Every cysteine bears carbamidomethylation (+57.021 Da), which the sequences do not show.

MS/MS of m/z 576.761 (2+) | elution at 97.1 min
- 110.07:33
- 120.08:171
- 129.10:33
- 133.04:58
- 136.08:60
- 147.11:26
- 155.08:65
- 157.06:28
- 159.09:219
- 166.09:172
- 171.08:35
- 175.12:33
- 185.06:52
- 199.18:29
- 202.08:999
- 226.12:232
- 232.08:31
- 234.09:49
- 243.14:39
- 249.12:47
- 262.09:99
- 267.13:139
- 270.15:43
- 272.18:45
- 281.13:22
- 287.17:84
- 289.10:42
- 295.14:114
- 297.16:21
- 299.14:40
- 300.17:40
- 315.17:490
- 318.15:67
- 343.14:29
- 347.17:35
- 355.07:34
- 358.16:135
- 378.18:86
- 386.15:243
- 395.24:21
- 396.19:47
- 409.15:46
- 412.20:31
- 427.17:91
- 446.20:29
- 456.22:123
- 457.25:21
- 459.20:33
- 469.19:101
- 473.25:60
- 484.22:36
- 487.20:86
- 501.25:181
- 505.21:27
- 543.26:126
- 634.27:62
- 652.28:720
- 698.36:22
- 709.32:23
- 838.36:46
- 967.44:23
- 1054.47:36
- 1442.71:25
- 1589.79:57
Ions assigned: y1 = 166.09; y2 = 267.13; y3 = 427.17; y6 = 652.28; y7 = 838.36; b2 = 202.08; b3 = 315.17; b4 = 501.25; y2-H2O = 249.12; y3-H2O = 409.15; y6-H2O = 634.27; b2-NH3 = 185.06; b3-H2O = 297.16; b4-NH3 = 484.22; a3 = 287.17; a4 = 473.25; int(PG) = 155.08; int(PGA) = 226.12; int(AC) = 232.08; int(CT-CO) = 234.09; int(CT) = 262.09; int(LW-CO) = 272.18; int(GAC) = 289.10; int(LW) = 300.17; int(PGAC) = 386.15; int(PGACT) = 487.20; immonium F = 120.08; immonium C(cam) = 133.04; immonium W = 159.09
Proposed sequence: SNLWPGACTF [99%]
Monoisotopic mass: 1151.5070 Da
Matched intensity: 74%
Bonds covered: 6 of 9
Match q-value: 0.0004
Source protein: Uncharacterized protein (g.19950, A0A1B6F1Q0)
Protein positions: 72-81
Peptide ends: one end was not made by the enzyme

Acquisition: Recorded for this sample: organism: Cuerna striata; material: spermatostyles (pooled from several males); extract: SDS-PAGE gel slice, in-gel tryptic digest; fraction: gel slice 2. The proteins underwent trypsin digestion. MS used: Orbitrap Fusion Lumos.